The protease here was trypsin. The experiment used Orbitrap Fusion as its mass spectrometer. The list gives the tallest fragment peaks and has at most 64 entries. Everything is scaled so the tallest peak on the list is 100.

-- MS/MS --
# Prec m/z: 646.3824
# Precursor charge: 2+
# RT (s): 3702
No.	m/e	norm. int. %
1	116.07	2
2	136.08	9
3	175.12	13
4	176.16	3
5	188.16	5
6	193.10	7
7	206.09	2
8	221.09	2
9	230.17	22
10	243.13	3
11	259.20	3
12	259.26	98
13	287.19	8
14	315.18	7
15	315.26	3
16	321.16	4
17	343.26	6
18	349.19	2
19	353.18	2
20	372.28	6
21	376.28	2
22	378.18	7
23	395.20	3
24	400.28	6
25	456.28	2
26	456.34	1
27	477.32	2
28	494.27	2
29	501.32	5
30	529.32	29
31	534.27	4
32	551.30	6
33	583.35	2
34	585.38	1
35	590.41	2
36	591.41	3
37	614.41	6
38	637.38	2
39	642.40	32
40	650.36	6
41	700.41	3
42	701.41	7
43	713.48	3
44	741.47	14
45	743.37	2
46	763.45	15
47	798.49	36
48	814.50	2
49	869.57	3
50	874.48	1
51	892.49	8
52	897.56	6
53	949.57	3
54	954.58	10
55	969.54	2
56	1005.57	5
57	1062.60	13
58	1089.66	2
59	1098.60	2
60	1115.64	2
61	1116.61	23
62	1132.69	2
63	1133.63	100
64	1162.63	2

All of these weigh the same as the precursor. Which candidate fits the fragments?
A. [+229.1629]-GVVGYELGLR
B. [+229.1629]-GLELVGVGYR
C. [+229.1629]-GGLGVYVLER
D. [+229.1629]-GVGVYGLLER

B ([+229.1629]-GLELVGVGYR). Tally of matched b and y ions: 3 for A, 16 for B, 3 for C and 3 for D.

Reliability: 99%
Ions assigned:
| m/z | ion |
|---|---|
| 798.49 | b6 |
| 642.40 | b4 |
| 529.32 | b3 |
| 230.17 | whole tag |
| 763.45 | y7 |
| 741.47 | b5 |
| 175.12 | y1 |
| 954.58 | b8 |
| 136.08 | immonium Y |
| 287.19 | b1 |
| 892.49 | y8 |
| 378.18 | y3-NH3 |
| 193.10 | internal GY-CO |
| 897.56 | b7 |
| 551.30 | y5 |
| 372.28 | a2 |
| 650.36 | y6 |
| 400.28 | b2 |
| 614.41 | a4 |
| 501.32 | a3 |
| 1005.57 | y9 |
| 321.16 | y2-NH3 |
| 534.27 | y5-NH3 |
| 395.20 | y3 |
| 869.57 | a7 |
| 713.48 | a5 |
| 243.13 | internal LE |
| 259.20 | a1 |
| 221.09 | internal GY |
| 637.38 | precursor-H2O++ |
| 494.27 | y4 |
| 874.48 | y8-H2O |